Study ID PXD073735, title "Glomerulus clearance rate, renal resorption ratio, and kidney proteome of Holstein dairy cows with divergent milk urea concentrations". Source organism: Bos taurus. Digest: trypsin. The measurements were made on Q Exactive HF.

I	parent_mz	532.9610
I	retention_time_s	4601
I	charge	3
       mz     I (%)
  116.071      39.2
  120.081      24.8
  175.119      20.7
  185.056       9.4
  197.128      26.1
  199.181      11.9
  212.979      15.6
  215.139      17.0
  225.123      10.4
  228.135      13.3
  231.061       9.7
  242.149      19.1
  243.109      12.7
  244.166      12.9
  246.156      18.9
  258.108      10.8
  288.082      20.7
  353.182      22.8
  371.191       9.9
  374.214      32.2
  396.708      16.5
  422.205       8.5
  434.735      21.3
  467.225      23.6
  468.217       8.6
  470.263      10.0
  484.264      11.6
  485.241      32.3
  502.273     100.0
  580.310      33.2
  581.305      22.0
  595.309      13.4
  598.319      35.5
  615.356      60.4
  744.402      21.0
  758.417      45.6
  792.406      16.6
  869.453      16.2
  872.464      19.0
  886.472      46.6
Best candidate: ELQNLIQE[+14.0157]LQQAR
P(correct): 0.90
Modified residues: methylation on E8
Chemical formula: C68H117N21O23
Matched intensity: 66%
Backbone bonds with an ion: 10 of 12
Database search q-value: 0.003
Organism: Bos taurus
Neutral mass: 1595.861 Da
Order not shown by the fragments: E1-Q3
Annotated peaks: y1 at 175.119, a2 at 215.139, b2-18 at 225.123, NL internal at 228.135, LQ internal at 242.149, QN internal at 243.109, y2 at 246.156, b3-18 at 353.182, b3 at 371.191, y3 at 374.214, y7-18^2+ at 434.735, b4-18 at 467.225, y4-18 at 484.264, b4 at 485.241, y4 at 502.273, b5-18 at 580.310, b5 at 598.319, y5 at 615.356, y6 at 758.417, y7-17 at 869.453, y7 at 886.472